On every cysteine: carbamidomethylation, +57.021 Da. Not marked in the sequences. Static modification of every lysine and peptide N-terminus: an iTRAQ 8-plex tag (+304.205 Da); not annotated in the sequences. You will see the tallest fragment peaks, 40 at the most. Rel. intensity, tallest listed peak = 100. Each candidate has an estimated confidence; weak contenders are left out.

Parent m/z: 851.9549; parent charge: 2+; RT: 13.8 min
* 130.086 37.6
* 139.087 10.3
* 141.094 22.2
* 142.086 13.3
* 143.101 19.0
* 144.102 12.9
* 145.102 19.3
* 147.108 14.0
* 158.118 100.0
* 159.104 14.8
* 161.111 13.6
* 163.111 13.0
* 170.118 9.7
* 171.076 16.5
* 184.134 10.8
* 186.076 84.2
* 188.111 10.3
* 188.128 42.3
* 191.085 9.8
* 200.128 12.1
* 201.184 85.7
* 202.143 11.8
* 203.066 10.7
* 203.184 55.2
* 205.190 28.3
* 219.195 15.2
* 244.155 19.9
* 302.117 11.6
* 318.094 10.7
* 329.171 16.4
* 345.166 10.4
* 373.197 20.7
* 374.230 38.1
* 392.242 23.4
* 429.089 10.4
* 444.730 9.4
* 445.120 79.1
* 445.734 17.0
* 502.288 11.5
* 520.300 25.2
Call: SQASDDSSLGK 0.60
Fragment matches:
b1	392.242
b2-H2O	502.288
b2	520.300

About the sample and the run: Sample: Rattus rattus. Sample conditions: material: INS-1E insulinoma cells; strain: INS-1E. Proteolysis: trypsin. How were the spectra acquired? On LTQ Orbitrap Velos, using HCD.